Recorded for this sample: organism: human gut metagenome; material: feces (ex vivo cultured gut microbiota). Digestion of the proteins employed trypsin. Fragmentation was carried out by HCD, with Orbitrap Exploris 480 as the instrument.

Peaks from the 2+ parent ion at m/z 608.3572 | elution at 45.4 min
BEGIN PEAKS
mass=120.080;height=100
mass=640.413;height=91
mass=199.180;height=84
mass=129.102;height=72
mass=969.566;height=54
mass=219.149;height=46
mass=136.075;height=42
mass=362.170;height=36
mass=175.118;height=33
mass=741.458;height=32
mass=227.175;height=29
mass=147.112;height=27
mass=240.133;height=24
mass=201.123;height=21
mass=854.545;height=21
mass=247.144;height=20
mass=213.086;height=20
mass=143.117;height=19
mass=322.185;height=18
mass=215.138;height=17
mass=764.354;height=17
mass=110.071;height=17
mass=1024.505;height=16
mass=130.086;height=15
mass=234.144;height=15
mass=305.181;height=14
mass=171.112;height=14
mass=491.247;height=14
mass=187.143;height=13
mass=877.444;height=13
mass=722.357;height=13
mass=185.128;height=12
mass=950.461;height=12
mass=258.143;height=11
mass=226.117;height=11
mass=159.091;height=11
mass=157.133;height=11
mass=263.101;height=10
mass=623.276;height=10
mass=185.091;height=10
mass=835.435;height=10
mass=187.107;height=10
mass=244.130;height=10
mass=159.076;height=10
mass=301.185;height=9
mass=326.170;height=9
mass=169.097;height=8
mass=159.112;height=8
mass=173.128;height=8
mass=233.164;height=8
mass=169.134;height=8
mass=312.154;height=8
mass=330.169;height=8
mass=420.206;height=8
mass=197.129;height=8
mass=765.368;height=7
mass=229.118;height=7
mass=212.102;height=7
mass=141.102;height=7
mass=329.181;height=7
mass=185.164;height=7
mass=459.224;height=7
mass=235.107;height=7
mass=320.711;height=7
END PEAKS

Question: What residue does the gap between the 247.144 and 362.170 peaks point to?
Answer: Here the gap is 115.026, a match for aspartate (D) with its residue mass of 115.027.

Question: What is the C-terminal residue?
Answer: Arginine (R).

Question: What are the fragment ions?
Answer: 175.118 y1, 640.413 y6, 320.711 y6^2+, 741.458 y7, 854.545 y8, 969.566 y9, 247.144 b2, 362.170 b3, 219.149 a2, 240.133 internal-PAA, 120.080 imm(F)

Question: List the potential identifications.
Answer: VFDLTPAAIIR, probability 99%
Probable co-eluting peptide: IIASVADKFIC(cam)IADASK [z=3] - 147.112 y1, 227.175 b2, 234.144 y2, 305.181 y3, 420.206 y4, 491.247 y5, 764.354 y7, 877.444 y8, 1024.505 y9